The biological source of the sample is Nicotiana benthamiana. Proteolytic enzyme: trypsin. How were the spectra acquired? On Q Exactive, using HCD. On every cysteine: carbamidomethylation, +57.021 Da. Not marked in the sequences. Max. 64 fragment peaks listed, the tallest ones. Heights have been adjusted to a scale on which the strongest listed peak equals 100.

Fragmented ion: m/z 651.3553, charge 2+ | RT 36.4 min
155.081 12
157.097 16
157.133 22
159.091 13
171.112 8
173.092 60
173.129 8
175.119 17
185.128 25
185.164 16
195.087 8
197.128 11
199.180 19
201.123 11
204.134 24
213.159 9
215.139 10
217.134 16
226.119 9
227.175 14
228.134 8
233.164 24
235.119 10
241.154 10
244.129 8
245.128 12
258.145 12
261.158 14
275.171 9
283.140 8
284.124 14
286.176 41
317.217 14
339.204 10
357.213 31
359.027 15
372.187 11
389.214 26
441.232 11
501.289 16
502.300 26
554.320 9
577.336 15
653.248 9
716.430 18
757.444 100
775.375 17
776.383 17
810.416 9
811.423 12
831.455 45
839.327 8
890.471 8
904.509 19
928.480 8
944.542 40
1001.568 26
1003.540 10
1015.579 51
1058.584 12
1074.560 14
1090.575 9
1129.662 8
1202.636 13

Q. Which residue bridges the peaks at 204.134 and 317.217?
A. It works out to 113.083, which fits leucine or isoleucine (L/I) (residue mass 113.084).

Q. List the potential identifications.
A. {"VGSGPFPTEILGK": "90%"}

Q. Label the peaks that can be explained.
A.
757.444: y7
1001.568: y9
204.134: y2
904.509: y8
157.097: b2
501.289: y9²⁺
317.217: y3
1202.636: y12
1058.584: y10
441.232: int. PTEI
226.119: b3-H2O
554.320: int. PTEIL
244.129: b3
283.140: b4-H2O
Probably co-isolated: TAIAIDTILNQK/2 at m/z 650.88, with b2 173.092, y2 275.171, b3 286.176, b4 357.213, y3 389.214, y4 502.300, y6 716.430, y7 831.455, y8 944.542, y9 1015.579